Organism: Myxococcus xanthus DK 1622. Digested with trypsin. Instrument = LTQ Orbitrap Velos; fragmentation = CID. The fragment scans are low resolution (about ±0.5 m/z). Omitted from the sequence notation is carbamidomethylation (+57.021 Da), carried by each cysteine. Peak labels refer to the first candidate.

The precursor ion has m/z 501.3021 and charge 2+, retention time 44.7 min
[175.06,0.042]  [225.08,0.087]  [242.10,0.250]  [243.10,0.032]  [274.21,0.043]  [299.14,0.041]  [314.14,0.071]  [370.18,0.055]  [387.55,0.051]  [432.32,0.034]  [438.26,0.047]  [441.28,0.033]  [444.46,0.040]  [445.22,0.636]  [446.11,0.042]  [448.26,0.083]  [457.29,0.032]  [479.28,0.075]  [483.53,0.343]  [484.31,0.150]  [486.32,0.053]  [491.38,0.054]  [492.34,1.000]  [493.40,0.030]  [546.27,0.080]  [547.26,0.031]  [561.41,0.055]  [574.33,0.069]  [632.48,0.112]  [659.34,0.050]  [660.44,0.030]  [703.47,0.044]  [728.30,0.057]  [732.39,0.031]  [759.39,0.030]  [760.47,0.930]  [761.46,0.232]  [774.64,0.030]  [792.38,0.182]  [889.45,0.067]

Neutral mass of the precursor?
That works out to 1000.590 Da: (m/z − 1.00728) × 2.

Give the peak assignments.
p-18^2+ 492.34; y8 760.47; y9^2+ 445.22; b2 242.10; y8 isotope 761.46; y6 632.48; b2-17 225.08; y4 448.26; y5 561.41; b4 370.18; y7 703.47; b3 299.14; b5 441.28

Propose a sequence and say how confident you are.
LQGAAITTVK
Confidence in the match: very high, 99%

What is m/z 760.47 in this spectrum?
You are looking at y8 at m/z 760.47, which corresponds to the last 8 residues (GAAITTVK), charge 1+.

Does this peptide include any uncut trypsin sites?
None were missed.

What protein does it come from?
DNA-directed RNA polymerase subunit alpha (rpoA, Q1D748), residues 58 to 67.

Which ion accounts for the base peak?
Assignment for m/z 492.34: p-18^2+, i.e. the whole peptide after loss of water.